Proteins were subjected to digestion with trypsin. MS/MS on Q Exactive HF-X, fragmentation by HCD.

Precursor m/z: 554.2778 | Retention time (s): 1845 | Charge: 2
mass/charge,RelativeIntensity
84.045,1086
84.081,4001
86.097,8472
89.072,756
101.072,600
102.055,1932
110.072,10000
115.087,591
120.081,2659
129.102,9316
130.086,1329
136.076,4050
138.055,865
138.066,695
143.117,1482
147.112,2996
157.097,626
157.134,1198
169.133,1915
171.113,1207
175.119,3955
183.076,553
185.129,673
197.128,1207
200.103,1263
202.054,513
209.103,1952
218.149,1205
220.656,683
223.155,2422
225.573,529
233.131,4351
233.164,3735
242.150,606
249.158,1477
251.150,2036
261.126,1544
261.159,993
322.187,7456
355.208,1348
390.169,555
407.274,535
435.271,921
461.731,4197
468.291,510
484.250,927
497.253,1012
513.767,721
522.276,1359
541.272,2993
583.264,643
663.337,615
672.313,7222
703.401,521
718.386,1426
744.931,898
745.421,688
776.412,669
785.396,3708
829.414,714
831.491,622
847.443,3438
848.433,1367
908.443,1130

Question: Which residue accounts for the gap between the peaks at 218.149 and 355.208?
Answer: Peak-to-peak difference 137.059; matches histidine (H), residue mass 137.059.

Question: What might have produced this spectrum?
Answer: M[Oxidation]LESYLHAK, 99%

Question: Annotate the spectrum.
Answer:
| m/z | ion |
|---|---|
| 84.045 | imm. E-H2O |
| 84.081 | imm. K-NH3 |
| 86.097 | imm. L/I |
| 102.055 | imm. E |
| 110.072 | imm. H |
| 129.102 | y1-H2O |
| 130.086 | y1-NH3 |
| 136.076 | imm. Y |
| 147.112 | y1 |
| 197.128 | b2-CH4SO |
| 218.149 | y2 |
| 233.131 | a2 |
| 261.126 | b2 |
| 322.187 | internal LHA |
| 355.208 | y3 |
| 390.169 | b3 |
| 468.291 | y4 |
| 522.276 | precursor-CH4SO++ |
| 718.386 | y6 |
| 829.414 | y7-H2O |

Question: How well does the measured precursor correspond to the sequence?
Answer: The calculated m/z equals 554.2788; accordingly, the error equals -1.8 ppm.

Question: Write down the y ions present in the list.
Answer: y1, y2, y3, y4 and y6.

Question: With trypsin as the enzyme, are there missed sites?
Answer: Count: 0.